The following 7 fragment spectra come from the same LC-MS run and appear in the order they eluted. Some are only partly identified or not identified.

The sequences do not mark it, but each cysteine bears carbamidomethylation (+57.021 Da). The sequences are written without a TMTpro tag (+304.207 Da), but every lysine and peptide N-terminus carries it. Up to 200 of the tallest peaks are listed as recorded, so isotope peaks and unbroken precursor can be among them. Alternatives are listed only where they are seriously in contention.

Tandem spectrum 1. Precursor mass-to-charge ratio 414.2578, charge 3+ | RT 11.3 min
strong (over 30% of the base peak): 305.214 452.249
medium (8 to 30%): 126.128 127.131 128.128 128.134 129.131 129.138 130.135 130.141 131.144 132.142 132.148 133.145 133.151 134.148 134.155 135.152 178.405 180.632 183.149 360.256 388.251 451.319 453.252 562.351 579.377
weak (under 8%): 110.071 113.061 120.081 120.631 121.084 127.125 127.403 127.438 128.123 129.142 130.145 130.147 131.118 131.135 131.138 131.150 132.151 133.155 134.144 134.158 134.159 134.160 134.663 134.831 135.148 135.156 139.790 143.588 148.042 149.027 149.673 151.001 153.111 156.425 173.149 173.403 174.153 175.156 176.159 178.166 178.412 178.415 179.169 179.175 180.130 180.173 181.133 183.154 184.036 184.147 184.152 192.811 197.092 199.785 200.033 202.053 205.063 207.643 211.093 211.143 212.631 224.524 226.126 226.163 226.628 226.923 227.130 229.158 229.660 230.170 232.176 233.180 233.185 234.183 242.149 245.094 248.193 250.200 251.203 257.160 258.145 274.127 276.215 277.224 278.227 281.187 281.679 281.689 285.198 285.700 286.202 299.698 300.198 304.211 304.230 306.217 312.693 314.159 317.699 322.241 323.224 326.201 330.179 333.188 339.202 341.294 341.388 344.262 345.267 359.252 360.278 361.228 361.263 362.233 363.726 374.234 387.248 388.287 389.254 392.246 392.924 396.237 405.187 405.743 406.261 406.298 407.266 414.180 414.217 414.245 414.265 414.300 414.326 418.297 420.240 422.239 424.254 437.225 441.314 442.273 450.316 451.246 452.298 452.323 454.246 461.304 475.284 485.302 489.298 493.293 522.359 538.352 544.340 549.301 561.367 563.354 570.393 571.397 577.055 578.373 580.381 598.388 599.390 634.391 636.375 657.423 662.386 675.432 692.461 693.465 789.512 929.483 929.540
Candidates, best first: unidentified

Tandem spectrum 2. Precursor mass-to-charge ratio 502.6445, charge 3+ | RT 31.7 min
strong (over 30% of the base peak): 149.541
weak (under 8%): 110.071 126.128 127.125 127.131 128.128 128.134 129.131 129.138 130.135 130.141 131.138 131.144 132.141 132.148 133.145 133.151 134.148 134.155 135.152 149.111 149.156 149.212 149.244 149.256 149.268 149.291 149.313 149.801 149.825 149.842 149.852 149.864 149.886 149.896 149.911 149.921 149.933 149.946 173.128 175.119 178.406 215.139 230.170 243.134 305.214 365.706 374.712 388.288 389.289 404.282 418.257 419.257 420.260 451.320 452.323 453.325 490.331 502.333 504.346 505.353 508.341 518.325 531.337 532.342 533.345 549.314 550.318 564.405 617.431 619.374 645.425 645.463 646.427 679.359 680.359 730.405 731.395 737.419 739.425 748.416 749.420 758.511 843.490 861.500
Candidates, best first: none found

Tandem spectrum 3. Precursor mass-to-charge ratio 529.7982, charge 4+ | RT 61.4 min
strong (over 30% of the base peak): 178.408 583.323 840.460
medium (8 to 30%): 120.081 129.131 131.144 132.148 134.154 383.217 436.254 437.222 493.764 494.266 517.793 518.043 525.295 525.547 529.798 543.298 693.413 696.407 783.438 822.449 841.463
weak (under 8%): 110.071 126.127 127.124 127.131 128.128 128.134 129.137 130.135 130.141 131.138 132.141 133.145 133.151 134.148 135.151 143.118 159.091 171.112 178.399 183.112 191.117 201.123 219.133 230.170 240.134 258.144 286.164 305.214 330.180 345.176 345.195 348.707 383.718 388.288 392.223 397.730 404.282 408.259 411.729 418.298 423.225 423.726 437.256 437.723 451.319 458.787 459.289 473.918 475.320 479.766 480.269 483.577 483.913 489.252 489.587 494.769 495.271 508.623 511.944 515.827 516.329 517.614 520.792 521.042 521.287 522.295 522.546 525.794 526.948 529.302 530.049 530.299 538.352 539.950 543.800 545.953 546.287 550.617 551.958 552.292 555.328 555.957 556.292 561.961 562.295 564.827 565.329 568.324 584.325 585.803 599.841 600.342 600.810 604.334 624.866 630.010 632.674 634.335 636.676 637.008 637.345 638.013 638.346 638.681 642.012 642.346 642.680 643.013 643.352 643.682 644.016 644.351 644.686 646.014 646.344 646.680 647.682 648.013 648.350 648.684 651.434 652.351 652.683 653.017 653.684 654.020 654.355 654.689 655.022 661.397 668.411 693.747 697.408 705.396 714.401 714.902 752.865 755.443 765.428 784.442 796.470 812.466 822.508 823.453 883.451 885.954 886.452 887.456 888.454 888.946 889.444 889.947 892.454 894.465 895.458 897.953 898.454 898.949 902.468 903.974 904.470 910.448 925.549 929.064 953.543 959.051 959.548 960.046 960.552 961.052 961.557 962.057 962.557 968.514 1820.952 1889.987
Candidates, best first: unidentified

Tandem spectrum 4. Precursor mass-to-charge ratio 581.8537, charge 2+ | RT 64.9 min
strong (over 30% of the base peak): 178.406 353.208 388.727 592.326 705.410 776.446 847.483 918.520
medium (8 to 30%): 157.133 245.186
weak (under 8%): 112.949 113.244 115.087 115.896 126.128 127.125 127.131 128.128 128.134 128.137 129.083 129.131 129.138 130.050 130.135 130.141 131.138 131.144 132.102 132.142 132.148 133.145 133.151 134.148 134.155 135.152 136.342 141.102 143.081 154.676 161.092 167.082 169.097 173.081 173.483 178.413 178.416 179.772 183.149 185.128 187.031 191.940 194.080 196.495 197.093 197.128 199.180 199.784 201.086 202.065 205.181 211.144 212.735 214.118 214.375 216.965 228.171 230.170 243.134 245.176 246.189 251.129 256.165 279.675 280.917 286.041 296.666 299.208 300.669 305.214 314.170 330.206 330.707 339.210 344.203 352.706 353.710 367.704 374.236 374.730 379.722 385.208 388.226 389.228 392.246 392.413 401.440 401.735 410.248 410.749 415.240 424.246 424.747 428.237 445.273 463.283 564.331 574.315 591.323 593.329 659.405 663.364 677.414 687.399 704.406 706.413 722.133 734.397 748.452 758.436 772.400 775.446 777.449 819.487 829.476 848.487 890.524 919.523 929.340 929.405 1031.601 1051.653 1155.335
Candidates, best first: unknown

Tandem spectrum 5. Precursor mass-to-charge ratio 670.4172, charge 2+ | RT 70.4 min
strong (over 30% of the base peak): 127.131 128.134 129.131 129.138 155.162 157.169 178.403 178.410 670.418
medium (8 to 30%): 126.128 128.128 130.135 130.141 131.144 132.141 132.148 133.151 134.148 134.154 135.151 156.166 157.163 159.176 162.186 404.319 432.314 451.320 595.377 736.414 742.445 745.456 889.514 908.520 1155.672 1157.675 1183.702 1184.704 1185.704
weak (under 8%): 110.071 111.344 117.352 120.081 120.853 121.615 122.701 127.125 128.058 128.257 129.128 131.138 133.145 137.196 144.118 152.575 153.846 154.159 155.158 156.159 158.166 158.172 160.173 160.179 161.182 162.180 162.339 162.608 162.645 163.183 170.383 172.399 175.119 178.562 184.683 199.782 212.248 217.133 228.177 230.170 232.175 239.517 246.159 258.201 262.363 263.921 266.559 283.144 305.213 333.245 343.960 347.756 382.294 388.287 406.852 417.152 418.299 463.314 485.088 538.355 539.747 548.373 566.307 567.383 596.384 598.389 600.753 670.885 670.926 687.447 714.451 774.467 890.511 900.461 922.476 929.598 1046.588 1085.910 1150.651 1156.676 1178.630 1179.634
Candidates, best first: no confident match

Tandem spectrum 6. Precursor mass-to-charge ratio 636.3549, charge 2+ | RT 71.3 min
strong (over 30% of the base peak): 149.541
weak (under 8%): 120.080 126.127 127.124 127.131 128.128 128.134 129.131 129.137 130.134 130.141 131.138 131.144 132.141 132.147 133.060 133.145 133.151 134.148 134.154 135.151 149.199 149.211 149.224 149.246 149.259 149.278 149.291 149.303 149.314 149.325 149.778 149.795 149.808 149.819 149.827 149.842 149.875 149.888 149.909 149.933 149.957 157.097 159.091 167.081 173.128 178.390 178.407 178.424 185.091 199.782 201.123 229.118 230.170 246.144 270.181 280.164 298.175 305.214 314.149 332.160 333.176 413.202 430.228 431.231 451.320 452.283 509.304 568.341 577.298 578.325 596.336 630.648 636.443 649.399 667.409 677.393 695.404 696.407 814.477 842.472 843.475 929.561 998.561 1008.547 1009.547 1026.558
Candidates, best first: unassigned

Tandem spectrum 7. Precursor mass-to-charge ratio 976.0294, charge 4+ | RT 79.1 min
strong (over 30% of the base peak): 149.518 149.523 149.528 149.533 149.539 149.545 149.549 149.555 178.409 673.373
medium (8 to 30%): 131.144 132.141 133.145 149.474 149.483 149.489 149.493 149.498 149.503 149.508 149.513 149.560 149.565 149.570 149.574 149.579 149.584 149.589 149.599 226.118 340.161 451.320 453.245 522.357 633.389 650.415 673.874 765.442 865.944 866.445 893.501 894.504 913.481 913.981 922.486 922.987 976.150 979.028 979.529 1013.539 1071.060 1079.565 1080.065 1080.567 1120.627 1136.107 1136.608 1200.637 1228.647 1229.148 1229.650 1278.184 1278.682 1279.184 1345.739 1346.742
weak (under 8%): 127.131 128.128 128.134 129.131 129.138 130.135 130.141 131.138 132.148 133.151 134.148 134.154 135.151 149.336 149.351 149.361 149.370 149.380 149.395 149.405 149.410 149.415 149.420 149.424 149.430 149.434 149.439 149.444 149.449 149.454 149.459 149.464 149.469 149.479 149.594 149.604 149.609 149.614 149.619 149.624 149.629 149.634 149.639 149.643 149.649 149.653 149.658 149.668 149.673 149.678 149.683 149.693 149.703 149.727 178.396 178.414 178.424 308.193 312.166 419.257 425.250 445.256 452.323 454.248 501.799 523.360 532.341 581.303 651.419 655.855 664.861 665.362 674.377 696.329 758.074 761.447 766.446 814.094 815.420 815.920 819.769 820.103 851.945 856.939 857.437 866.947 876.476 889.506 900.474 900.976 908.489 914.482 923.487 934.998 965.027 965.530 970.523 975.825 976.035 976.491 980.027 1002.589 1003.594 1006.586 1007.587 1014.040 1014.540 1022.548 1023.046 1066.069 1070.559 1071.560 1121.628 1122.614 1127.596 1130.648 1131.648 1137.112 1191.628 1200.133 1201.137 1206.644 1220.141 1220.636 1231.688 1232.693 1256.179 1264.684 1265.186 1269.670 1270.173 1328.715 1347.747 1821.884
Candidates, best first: unassigned
Part of the spectrum fits: NLTQQLQTTCHTLLSNIQGVPQNIQDQAK/4 at m/z 975.78, with 451.320 [y1] | 522.357 [y2] | 532.341 [b2] | 633.389 [b3] | 650.415 [y3] | 761.447 [b4] | 765.442 [y4] | 889.506 [b5] | 893.501 [y5] | 1002.589 [b6] | 1006.586 [y6] | 1120.627 [y7] | 1130.648 [b7] | 1345.739 [y9]

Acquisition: The sample was obtained from Homo sapiens. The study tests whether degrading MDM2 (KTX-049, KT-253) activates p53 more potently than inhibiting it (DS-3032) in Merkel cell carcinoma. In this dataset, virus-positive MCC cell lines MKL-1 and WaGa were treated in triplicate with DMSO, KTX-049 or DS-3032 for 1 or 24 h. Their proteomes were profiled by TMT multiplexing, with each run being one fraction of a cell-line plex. Digested with trypsin. Run on Orbitrap Fusion Lumos, fragmented with HCD.